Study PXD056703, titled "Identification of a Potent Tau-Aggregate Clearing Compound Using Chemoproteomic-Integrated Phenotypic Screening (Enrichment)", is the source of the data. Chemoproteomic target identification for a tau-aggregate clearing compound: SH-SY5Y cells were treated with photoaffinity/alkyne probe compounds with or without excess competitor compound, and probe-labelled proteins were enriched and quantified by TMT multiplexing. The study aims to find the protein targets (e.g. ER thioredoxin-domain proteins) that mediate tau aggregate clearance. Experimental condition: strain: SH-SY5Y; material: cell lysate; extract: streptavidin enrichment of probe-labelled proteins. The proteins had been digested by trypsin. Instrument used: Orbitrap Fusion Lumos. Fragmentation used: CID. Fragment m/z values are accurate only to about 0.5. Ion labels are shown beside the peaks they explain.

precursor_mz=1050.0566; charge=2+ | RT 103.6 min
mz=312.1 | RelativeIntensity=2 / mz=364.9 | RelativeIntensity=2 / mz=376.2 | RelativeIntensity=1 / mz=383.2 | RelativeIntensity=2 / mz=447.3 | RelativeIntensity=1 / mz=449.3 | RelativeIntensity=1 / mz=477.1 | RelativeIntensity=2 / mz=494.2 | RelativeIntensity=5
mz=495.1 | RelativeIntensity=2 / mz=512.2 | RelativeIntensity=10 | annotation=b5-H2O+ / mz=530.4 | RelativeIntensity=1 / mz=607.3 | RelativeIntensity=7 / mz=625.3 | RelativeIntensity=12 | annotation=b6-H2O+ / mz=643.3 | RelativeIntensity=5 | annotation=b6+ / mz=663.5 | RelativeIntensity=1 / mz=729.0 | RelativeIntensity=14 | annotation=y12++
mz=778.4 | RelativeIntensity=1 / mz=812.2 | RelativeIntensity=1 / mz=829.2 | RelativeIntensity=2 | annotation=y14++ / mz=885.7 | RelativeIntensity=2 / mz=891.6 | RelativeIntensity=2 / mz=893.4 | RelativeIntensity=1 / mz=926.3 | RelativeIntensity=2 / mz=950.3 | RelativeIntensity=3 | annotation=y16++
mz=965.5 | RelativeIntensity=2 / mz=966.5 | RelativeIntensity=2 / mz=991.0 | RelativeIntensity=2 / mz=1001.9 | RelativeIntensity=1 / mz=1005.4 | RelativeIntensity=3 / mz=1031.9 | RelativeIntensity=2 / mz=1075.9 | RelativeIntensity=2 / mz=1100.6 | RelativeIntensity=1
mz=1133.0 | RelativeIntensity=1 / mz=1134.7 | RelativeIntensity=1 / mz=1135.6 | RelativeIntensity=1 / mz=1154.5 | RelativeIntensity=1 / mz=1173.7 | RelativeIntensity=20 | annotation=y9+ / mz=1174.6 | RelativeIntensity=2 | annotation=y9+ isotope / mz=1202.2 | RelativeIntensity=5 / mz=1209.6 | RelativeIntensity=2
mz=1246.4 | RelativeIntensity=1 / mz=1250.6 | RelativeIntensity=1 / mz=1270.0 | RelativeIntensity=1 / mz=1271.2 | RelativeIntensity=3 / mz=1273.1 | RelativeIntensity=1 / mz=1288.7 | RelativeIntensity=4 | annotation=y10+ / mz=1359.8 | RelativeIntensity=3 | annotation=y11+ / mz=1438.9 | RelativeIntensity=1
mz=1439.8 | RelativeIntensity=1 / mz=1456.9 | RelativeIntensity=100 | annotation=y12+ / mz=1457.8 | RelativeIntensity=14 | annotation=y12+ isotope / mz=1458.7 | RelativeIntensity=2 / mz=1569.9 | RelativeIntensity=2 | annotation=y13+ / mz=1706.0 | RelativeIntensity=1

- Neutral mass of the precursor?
  Computed: 2098.099 Da. Method: (m/z − 1.00728) × 2.

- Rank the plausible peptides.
  1. TVELSIPADPANLDSEAK[TMT6plex] (99%)

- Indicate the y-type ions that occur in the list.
  y9, y10, y11, y12, y13, y14 and y16.

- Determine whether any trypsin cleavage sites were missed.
  No, none.